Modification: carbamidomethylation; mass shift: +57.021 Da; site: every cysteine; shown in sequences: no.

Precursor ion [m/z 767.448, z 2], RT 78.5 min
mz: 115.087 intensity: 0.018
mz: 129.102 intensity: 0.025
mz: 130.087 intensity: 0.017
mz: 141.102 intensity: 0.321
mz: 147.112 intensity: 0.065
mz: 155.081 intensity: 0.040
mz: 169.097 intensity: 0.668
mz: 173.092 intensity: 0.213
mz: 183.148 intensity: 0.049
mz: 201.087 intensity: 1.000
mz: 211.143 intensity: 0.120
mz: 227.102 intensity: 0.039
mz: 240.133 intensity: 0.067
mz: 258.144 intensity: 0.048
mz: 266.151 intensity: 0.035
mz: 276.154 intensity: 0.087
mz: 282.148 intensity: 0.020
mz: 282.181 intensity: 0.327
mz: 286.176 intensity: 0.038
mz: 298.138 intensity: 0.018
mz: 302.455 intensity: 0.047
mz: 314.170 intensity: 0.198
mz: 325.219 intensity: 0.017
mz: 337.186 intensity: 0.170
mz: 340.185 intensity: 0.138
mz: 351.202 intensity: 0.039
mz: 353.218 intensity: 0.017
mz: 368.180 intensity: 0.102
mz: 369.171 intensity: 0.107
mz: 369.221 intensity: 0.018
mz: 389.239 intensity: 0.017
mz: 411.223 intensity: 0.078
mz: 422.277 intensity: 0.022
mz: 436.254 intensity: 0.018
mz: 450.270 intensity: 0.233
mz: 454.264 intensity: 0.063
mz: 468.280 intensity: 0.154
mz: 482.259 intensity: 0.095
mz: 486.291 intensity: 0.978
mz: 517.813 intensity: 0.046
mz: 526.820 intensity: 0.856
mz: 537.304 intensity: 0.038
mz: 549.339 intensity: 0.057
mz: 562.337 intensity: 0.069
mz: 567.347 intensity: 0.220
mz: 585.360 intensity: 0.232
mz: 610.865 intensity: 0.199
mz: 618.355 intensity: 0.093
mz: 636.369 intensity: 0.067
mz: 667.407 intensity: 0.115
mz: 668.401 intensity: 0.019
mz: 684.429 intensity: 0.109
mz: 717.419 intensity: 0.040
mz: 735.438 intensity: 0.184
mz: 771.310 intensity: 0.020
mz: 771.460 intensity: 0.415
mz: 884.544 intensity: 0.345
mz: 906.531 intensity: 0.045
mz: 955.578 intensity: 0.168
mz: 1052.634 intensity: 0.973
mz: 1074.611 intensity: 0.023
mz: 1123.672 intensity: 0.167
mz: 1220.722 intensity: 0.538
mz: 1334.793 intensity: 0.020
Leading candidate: AELPAPALSVVPLEK
Reliability: 99%
Mods: none
Molecular formula: C71H120N16O21
Monoisotopic mass: 1532.8814 Da
Backbone bonds with an ion: 13 of 14
Protein: Uncharacterized protein (A0A7M7IMA8)
Species: Nasonia vitripennis
Neutral mass: 1532.881 Da
Identified fragments:
147.11 y1+ +K
276.15 y2+ +E
389.24 y3+ +L
486.29 y4+ +P
585.36 y5+ +V
684.43 y6+ +V
771.46 y7+ +S
884.54 y8+ +L
955.58 y9+ +A
1052.63 y10+ +P
526.82 y10++
1123.67 y11+ +A
562.34 y11++
1220.72 y12+ +P
610.87 y12++
667.41 y13++ +L
201.09 b2+ +AE
314.17 b3+ +L
411.22 b4+ +P
482.26 b5+ +A
129.10 y1-H2O+
130.09 y1-NH3+
258.14 y2-H2O+
468.28 y4-H2O+
567.35 y5-H2O+
517.81 y10-H2O++
173.09 a2+
286.18 a3+
454.26 a5+
141.10 internal PA-CO
169.10 internal PA
183.15 internal LP-CO
211.14 internal LP
240.13 internal APA
266.15 internal PAP
282.18 internal LPA
337.19 internal PAPA
340.19 internal ELP
353.22 internal APAL
450.27 internal PAPAL
537.30 internal PAPALS

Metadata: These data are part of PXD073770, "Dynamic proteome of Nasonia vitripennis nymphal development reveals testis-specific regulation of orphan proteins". The sample originates from Nasonia vitripennis. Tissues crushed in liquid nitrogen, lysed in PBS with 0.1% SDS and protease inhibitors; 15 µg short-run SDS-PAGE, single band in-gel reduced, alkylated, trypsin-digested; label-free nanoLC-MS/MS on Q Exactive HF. The digestion used trypsin. Acquisition instrument: Q Exactive HF.